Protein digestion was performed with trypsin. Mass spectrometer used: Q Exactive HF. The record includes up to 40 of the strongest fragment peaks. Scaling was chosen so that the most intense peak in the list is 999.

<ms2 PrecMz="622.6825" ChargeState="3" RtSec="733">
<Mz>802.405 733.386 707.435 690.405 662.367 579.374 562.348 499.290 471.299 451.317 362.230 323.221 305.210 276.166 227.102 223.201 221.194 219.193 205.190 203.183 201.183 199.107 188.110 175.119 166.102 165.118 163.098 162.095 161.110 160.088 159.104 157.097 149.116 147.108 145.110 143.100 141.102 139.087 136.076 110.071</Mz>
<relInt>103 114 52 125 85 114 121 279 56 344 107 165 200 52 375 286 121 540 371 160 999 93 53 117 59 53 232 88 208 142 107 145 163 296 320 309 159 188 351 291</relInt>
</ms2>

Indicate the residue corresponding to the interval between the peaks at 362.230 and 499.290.
For a gap of 137.060, the match is histidine (H), with residue mass 137.059.

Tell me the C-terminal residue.
K (lysine).

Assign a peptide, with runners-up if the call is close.
[iTRAQ8plex]-GHYASPEIQQK[iTRAQ8plex] - 0.99

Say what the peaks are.
451.317 y1
579.374 y2
707.435 y3
362.230 b1
499.290 b2
662.367 b3
733.386 b4
562.348 y2-NH3
690.405 y3-NH3
802.405 b5-H2O
471.299 a2
110.071 imm(H)
136.076 imm(Y)
305.210 cleaved tag

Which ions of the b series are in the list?
b1, b2, b3 and b4.